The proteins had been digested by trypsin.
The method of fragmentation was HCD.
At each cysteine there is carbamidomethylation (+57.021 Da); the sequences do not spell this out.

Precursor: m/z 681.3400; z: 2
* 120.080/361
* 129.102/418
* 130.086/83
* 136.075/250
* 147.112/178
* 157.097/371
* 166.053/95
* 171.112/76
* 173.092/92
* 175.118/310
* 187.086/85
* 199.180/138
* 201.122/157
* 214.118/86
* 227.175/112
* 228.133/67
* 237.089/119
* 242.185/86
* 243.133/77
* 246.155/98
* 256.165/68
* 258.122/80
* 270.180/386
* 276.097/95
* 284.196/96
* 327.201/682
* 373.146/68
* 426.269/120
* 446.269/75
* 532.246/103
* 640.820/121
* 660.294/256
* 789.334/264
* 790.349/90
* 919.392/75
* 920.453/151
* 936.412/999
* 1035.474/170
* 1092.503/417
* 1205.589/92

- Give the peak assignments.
  175.118 y_1
532.246 y_4
936.412 y_7
1035.474 y_8
1092.503 y_9
1205.589 y_10
157.097 b_1
270.180 b_2
327.201 b_3
426.269 b_4
919.392 y_7-NH3
129.102 a_1
242.185 a_2
171.112 int. LG
120.080 immonium F

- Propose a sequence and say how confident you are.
  * [+43.0058]-LLGVFEQNQDR	0.99

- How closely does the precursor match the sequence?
  We calculate m/z 681.3440, so the error is -5.9 ppm.